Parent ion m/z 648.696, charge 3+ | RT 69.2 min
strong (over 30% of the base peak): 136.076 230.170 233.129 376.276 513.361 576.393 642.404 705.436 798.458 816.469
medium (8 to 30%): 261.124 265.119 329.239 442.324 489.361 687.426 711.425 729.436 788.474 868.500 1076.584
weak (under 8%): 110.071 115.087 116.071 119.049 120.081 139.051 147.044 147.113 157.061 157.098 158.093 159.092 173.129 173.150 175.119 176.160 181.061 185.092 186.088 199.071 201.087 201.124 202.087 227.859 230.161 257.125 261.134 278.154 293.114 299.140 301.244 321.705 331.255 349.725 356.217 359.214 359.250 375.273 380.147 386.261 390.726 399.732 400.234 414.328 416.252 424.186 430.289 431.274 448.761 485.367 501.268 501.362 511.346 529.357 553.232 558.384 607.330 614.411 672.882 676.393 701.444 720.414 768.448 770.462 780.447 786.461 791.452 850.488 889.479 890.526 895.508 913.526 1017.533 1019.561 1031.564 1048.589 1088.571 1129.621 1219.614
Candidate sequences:
  [TMT6plex]-VLAESSPYYESLK[TMT6plex] [confident, 99%]
Molecular formula: C84[13C]8H144N16[15N]2O27
Matched intensity: 82%
Bond coverage: 12 of 12
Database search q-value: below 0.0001
Source protein: Heat shock protein 75 kDa, mitochondrial (Trap1, A1Z6L9)
Residues: 495-507
Neutral mass: 1943.066 Da
Residues the ladder does not order: none
Assignments:
  136.076 Y immonium
  157.098 int SP-CO
  173.129 int SL-CO
  185.092 int SP
  201.087 int AE
  201.124 int SL
  230.170 cleaved tag
  233.129 int PY-CO
  261.124 int PY
  265.119 int YE-CO
  293.114 int YE
  301.244 a_1+
  329.239 b_1+
  359.250 y_1-NH3+
  376.276 y_1+
  380.147 int YES
  414.328 a_2+
  424.186 int PYY
  442.324 b_2+
  485.367 a_3+
  489.361 y_2+
  513.361 b_3+
  553.232 int PYYE
  558.384 y_3-H2O+
  576.393 y_3+
  614.411 a_4+
  642.404 b_4+
  687.426 y_4-H2O+
  701.444 a_5+
  705.436 y_4+
  711.425 b_5-H2O+
  729.436 b_5+
  788.474 a_6+
  798.458 b_6-H2O+
  816.469 b_6+
  850.488 y_5-H2O+
  868.500 y_5+
  895.508 b_7-H2O+
  913.526 b_7+
  1031.564 y_6+
  1048.589 a_8+
  1076.584 b_8+

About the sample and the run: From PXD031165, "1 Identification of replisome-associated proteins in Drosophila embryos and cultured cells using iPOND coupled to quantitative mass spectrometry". Source organism: Drosophila melanogaster. The sample: extract: iPOND streptavidin pull-down of EdU-labelled nascent chromatin; multiplexed conditions: EdU pulse and thymidine chase replicates. The digestion used trypsin. Ion dissociation was performed by HCD.